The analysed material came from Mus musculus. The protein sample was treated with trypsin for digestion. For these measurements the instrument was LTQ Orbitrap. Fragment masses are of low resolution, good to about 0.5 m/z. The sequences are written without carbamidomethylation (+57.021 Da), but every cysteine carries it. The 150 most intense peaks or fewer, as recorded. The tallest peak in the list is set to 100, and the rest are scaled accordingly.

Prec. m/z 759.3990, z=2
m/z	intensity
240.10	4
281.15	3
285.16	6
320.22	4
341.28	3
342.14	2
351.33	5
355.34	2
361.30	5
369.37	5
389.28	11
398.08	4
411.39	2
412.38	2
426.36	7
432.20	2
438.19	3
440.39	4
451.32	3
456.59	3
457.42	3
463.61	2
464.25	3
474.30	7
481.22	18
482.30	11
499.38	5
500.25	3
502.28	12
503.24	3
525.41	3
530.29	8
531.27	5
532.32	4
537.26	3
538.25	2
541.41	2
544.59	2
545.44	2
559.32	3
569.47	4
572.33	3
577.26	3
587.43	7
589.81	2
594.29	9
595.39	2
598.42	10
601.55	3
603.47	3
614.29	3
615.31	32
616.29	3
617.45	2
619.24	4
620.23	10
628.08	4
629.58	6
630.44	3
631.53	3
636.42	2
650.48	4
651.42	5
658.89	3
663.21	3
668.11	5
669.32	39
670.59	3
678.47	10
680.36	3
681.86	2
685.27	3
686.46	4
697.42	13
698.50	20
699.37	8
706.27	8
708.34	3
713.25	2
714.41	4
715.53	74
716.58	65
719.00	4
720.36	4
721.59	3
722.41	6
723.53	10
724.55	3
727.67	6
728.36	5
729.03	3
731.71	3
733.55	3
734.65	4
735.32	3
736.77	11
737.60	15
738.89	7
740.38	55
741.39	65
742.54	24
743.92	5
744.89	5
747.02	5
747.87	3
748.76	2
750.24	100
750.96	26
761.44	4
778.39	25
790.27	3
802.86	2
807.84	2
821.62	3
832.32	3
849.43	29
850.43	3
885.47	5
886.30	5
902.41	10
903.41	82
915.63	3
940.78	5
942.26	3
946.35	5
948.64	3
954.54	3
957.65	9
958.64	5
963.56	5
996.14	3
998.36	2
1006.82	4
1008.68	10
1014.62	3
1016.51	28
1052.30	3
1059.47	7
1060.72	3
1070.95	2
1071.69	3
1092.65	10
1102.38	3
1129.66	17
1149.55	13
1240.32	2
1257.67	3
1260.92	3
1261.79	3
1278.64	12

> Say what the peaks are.
240.10 is y2, 361.30 is a3, 389.28 is b3, 474.30 is a4, 502.28 is b4, 503.24 is b4 isotope, 537.26 is y5-H2O, 587.43 is a5, 598.42 is b5-NH3, 615.31 is b5, 616.29 is b5 isotope, 669.32 is y6, 740.38 is y7, 750.24 is p-H2O++, 761.44 is b6-NH3, 778.39 is b6, 849.43 is b7, 850.43 is b7 isotope, 903.41 is y8, 963.56 is b8, 1016.51 is y9, 1092.65 is b9, 1129.66 is y10, 1149.55 is b10, 1257.67 is y11, 1278.64 is b11

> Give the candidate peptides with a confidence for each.
IFQILYANEGESK[+6.0201]
Confidence in the match: firm, 99%

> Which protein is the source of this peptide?
Rho-associated protein kinase 2 (Rock2, P70336), residues 1227 to 1239.

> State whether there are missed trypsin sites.
None present.